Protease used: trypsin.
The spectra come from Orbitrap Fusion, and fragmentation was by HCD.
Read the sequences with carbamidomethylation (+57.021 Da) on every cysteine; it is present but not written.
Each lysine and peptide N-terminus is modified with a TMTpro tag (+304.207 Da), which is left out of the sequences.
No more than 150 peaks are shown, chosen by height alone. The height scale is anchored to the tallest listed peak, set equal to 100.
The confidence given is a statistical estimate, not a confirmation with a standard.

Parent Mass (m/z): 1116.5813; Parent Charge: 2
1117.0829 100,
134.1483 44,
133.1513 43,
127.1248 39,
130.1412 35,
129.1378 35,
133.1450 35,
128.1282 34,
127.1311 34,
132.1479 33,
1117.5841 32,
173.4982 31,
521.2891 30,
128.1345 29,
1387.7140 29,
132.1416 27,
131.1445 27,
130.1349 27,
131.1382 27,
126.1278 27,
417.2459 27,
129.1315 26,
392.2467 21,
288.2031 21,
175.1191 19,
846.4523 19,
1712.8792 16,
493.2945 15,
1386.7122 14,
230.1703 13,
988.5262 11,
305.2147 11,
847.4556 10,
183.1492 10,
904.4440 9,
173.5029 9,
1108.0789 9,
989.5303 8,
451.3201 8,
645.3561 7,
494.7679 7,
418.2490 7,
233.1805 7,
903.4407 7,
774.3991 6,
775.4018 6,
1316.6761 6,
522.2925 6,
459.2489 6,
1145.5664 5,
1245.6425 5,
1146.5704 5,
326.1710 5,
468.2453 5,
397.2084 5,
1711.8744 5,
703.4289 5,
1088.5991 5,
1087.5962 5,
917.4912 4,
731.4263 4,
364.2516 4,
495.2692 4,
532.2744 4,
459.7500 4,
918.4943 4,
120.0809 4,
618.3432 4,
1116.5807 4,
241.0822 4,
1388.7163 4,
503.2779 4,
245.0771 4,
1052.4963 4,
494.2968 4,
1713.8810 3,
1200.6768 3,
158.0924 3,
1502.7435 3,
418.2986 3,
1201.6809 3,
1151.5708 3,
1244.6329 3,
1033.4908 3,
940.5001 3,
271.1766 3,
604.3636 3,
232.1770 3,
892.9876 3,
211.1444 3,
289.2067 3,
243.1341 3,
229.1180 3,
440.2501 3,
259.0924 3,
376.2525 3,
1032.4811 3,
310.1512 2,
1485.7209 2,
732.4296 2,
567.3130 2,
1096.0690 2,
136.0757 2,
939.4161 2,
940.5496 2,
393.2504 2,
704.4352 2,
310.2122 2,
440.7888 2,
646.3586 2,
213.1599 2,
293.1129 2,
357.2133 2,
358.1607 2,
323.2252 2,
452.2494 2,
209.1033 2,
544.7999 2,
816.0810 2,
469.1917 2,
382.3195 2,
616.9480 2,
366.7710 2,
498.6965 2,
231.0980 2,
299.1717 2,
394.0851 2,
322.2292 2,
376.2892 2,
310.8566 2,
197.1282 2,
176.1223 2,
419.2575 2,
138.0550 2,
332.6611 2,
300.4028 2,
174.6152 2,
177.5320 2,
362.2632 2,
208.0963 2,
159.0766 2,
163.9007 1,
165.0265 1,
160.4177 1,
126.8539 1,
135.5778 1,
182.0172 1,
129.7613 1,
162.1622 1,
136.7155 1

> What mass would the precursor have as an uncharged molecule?
Multiplying (m/z − 1.00728) by 2 gives a neutral mass of 2231.148 Da.

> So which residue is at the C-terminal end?
Residue: arginine (R).

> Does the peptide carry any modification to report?
No modification to report.

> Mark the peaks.
reporter ion at 134.1483, reporter ion at 133.1513, reporter ion at 127.1248, reporter ion at 130.1412, reporter ion at 129.1378, reporter ion at 133.1450, reporter ion at 128.1282, reporter ion at 127.1311, reporter ion at 132.1479, b2 at 521.2891, reporter ion at 128.1345, reporter ion at 132.1416, reporter ion at 131.1445, reporter ion at 130.1349, reporter ion at 131.1382, reporter ion at 126.1278, y3 at 417.2459, reporter ion at 129.1315, b1 at 392.2467, y2 at 288.2031, y1 at 175.1191, b5 at 846.4523, a2 at 493.2945, y12 at 1386.7122, b7 at 988.5262, cleaved tag at 305.2147, b5 isotope at 847.4556, internal-PL-CO at 183.1492, prec-NH3 2+ at 1108.0789, b7 isotope at 989.5303, y5 at 645.3561, y3 isotope at 418.2490, y7 at 903.4407, y6 at 774.3991, y6 isotope at 775.4018, b2 isotope at 522.2925, y9 at 1145.5664, y9 isotope at 1146.5704, internal-PLD at 326.1710, internal-PLDAA at 468.2453, internal-PLDA at 397.2084, y15 at 1711.8744, a4 at 703.4289, b8 isotope at 1088.5991, b8 at 1087.5962, b6 at 917.4912, b4 at 731.4263, a1 at 364.2516, y4 at 532.2744, b6 isotope at 918.4943, b3 at 618.3432, prec 2+ at 1116.5807, internal-EE-H2O at 241.0822, b2-H2O at 503.2779, internal-DE at 245.0771, a2 isotope at 494.2968, b9 at 1200.6768, y1-NH3 at 158.0924, b9 isotope at 1201.6809, y10 at 1244.6329, y8 isotope at 1033.4908, y2-NH3 at 271.1766, internal-PL at 211.1444, y2 isotope at 289.2067, internal-IE at 243.1341, internal-LD at 229.1180, internal-EE at 259.0924, y8 at 1032.4811, b4 isotope at 732.4296, internal-PLDAAV at 567.3130, b1 isotope at 393.2504, a4 isotope at 704.4352, y5 isotope at 646.3586, internal-VI at 213.1599, internal-ELD at 358.1607, internal-EE-CO at 231.0980, y1 isotope at 176.1223

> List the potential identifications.
SEPLDAAVIEEELDELR [99%]

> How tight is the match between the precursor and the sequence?
Taking 1116.5820 as the calculated m/z, the error equals -0.6 ppm.

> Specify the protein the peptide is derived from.
Spectrin repeat containing nuclear envelope protein 1 (Syne1, A0ABK0LEP2), residues 8180 to 8196 (other genes whose proteins hold it: 1).